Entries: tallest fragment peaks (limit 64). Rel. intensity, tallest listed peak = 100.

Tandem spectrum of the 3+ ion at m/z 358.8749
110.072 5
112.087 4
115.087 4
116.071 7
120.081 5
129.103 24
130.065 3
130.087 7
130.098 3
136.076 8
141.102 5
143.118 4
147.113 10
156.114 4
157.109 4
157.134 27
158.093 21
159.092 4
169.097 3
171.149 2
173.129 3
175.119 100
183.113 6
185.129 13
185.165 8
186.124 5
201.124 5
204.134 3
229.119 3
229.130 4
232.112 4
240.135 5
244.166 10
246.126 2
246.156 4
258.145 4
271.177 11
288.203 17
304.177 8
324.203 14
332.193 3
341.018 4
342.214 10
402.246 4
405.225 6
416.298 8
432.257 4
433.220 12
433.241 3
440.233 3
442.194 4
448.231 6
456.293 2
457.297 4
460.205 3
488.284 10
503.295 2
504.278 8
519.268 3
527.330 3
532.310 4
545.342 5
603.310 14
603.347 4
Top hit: RFEPEKLR
Posterior probability: 99%
Molecular formula: C48H79N15O13
Calculated mass: 1073.5982 Da
Error: +4.4 ppm
Explained intensity: 40%
Cleavages seen: 6 of 7
Marked peaks:
110.072 5 ?
112.087 4 immonium R-NH3
115.087 4 ?
116.071 7 ?
120.081 5 immonium F
129.103 24 ?
130.065 3 ?
130.087 7 ?
130.098 3 ?
136.076 8 ?
141.102 5 ?
143.118 4 ?
147.113 10 ?
156.114 4 ?
157.109 4 y1-H2O
157.134 27 ?
158.093 21 y1-NH3
159.092 4 ?
169.097 3 ?
171.149 2 ?
173.129 3 ?
175.119 100 y1
183.113 6 ?
185.129 13 ?
185.165 8 ?
186.124 5 ?
201.124 5 ?
204.134 3 ?
229.119 3 ?
229.130 4 ?
232.112 4 ?
240.135 5 ?
244.166 10 ?
246.126 2 ?
246.156 4 ?
258.145 4 ?
271.177 11 y2-NH3
288.203 17 y2
304.177 8 b2
324.203 14 ?
332.193 3 ?
341.018 4 ?
342.214 10 ?
402.246 4 ?
405.225 6 a3
416.298 8 y3
432.257 4 ?
433.220 12 b3
433.241 3 ?
440.233 3 ?
442.194 4 ?
448.231 6 ?
456.293 2 ?
457.297 4 ?
460.205 3 ?
488.284 10 ?
503.295 2 ?
504.278 8 ?
519.268 3 ?
527.330 3 y4-H2O
532.310 4 ?
545.342 5 y4
603.310 14 ?
603.347 4 ?

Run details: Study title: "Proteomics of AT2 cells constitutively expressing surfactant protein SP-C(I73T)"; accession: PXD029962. organism=Mus musculus. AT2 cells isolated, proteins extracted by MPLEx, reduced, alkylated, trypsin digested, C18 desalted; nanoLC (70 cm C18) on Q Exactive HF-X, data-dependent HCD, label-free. The sample: strain: C57BL/6J; material: isolated lung alveolar type 2 cells; genotype: wild type (WT/CreERT). Protease: trypsin. Fragmentation type: HCD.